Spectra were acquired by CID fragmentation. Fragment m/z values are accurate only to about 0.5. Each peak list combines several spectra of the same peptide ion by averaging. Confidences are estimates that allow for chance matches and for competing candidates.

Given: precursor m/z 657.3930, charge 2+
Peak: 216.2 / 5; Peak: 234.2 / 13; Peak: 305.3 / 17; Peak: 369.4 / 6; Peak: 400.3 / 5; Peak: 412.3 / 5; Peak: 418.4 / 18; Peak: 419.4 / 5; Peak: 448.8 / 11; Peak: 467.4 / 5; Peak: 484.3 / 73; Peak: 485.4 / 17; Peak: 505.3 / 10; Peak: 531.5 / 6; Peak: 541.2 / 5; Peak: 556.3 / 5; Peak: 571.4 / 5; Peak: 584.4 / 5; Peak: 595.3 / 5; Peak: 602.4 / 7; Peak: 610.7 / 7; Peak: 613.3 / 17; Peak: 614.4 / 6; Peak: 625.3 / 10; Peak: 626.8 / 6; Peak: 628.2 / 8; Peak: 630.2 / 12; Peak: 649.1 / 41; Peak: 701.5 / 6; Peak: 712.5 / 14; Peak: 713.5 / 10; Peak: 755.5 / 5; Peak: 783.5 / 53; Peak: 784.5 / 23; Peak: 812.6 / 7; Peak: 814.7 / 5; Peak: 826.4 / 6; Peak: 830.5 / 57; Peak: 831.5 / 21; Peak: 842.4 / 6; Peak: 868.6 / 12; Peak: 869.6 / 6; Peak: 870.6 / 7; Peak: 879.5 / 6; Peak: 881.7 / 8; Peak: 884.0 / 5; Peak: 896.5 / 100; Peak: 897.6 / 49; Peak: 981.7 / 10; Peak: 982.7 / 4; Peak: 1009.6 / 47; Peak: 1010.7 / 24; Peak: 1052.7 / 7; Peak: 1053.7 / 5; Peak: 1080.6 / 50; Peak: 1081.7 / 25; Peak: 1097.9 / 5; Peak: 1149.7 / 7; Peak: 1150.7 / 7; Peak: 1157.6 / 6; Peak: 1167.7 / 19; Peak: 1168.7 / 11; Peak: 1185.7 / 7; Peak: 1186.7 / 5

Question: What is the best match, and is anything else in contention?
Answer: RIVDEVAIIASK
Estimated confidence: almost certain, 99%

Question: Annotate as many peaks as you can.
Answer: 216.2 -> y2-H2O+, 234.2 -> y2+, 305.3 -> y3+, 369.4 -> b3+, 400.3 -> y4-H2O+, 418.4 -> y4+, 419.4 -> y4+ iso1, 448.8 -> b8++, 467.4 -> b4-NH3+, 484.3 -> b4+, 485.4 -> b4+ iso1, 505.3 -> b9++, 531.5 -> y5+, 584.4 -> y6-H2O+, 595.3 -> b5-H2O+, 602.4 -> y6+, 613.3 -> b5+, 614.4 -> b5+ iso1, 701.5 -> y7+, 712.5 -> b6+, 755.5 -> a7+, 783.5 -> b7+, 784.5 -> b7+ iso1, 812.6 -> y8-H2O+, 830.5 -> y8+, 831.5 -> y8+ iso1, 879.5 -> b8-NH3+, 896.5 -> b8+, 897.6 -> b8+ iso1, 1009.6 -> b9+, 1010.7 -> b9+ iso1, 1052.7 -> a10+, 1080.6 -> b10+, 1081.7 -> b10+ iso1, 1149.7 -> b11-H2O+, 1157.6 -> y11+, 1167.7 -> b11+, 1168.7 -> b11+ iso1

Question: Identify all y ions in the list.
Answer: y2, y3, y4, y5, y6, y7, y8 and y11.

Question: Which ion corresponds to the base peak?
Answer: mz=896.5; ion=b8+; description=the first 8 residues (RIVDEVAI), charge 1+

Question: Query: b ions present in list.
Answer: b3, b4, b5, b6, b7, b8, b9, b10 and b11.

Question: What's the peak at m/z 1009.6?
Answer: m/z 1009.6 corresponds to b9+, i.e. the first 9 residues (RIVDEVAII), charge 1+.